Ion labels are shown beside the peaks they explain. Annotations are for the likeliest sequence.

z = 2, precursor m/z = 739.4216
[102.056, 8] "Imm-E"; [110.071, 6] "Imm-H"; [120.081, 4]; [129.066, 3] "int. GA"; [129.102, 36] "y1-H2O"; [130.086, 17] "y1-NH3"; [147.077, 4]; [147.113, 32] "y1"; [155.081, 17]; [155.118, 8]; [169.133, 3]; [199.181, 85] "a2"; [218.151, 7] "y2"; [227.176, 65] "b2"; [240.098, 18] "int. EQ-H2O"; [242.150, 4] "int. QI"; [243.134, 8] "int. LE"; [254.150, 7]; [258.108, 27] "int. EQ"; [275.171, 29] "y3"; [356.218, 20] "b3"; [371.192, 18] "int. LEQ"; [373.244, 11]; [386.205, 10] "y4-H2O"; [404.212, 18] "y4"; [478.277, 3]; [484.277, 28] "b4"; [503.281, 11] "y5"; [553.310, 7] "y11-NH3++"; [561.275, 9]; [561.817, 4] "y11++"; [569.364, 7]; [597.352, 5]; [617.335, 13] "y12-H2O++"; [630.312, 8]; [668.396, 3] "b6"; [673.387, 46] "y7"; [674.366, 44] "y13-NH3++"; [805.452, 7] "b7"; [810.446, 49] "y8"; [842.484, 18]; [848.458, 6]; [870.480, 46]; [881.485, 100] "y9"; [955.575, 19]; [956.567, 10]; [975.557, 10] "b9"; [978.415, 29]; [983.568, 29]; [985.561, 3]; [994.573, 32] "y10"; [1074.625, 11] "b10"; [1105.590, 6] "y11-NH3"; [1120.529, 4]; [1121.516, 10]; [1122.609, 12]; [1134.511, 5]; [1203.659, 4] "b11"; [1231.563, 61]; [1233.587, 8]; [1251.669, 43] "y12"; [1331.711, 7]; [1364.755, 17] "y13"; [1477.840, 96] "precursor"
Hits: {"LLEQIAHGLVEGAK": "99%"}
Formula: C66H112N18O20
Monoisotopic mass: 1476.8300 Da
Share of listed intensity explained: 73%
Bonds covered: 12 of 13
Order not fixed by the main ion series: G8-L9

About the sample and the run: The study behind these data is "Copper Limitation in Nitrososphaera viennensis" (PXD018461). Sampled organism(s): Nitrososphaera viennensis EN76. The sample: strain: EN76; material: cells; treatment: copper limitation (TETA chelator); time: 13 days; extract: TRIzol protein extract. Peptides were produced with trypsin as the protease. The instrument was Q Exactive Plus. The software merged each recognised isotope cluster into one peak at charge 1.